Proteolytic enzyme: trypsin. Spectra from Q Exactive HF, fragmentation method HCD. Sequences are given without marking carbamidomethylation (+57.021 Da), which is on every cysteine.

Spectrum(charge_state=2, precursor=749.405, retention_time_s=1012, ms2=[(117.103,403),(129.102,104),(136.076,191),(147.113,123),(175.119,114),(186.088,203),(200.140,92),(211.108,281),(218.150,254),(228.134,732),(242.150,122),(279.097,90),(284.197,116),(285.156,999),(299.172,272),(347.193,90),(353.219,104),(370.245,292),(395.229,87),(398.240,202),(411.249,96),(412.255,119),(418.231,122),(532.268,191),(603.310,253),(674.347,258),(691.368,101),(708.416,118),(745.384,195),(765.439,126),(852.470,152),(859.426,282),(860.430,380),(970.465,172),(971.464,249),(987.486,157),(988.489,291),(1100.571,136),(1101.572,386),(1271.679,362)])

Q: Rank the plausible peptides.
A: VQGLLQNAAANAEAK [99%]

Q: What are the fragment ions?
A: y1 147.113, y2 218.150, y3 347.193, y4 418.231, y5 532.268, y6 603.310, y7 674.347, y8 745.384, y9 859.426, y10 987.486, y11 1100.571, b2 228.134, b3 285.156, b4 398.240, y1-H2O 129.102, y10-NH3 970.465, b2-NH3 211.108, a2 200.140, a4 370.245, internal QG 186.088, internal LQ 242.150, internal GLL 284.197, internal QGL 299.172, internal QGLL 412.255